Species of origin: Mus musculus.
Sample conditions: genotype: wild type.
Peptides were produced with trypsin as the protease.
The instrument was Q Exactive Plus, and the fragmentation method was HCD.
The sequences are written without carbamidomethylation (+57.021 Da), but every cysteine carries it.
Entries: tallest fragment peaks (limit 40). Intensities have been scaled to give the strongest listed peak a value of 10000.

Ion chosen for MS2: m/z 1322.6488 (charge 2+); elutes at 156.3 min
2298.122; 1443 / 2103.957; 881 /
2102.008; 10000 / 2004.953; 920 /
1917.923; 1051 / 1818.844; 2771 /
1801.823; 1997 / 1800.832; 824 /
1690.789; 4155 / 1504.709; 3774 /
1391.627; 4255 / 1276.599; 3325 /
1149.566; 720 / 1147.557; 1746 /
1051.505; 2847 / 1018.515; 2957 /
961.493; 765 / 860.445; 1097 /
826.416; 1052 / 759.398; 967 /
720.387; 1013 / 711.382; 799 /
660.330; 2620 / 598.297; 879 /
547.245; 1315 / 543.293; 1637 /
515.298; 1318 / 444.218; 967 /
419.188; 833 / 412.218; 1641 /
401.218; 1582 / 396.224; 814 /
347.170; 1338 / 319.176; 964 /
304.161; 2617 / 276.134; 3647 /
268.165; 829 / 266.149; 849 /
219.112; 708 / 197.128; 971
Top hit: AFGAPVPSVQWLDEEGTTVLQDER 0.99
Calculated mass: 2643.2817 Da
Precursor error: +0.5 ppm
Cleavages seen: 21 of 23
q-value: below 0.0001
Neutral mass: 2643.283 Da
Annotated peaks: 304.161 [y2 +ER] | 419.188 [y3 +D] | 547.245 [y4 +Q] | 660.330 [y5 +L] | 759.398 [y6 +V] | 860.445 [y7 +T] | 961.493 [y8 +T] | 1018.515 [y9 +G] | 1147.557 [y10 +E] | 1276.599 [y11 +E] | 1391.627 [y12 +D] | 1504.709 [y13 +L] | 1690.789 [y14 +W] | 1818.844 [y15 +Q] | 1917.923 [y16 +V] | 2004.953 [y17 +S] | 2102.008 [y18 +P] | 1051.505 [y18^2] | 2298.122 [y20 +PV] | 1149.566 [y20^2] | 219.112 [b2 +AF] | 276.134 [b3 +G] | 347.170 [b4 +A] | 444.218 [b5 +P] | 543.293 [b6 +V] | 1800.832 [y15-18] | 1801.823 [y15-17] | 319.176 [a4] | 515.298 [a6] | 197.128 [internal-PV] | 268.165 [internal-APV] | 412.218 [internal-PSVQ] | 598.297 [internal-PSVQW] | 711.382 [internal-PSVQWL]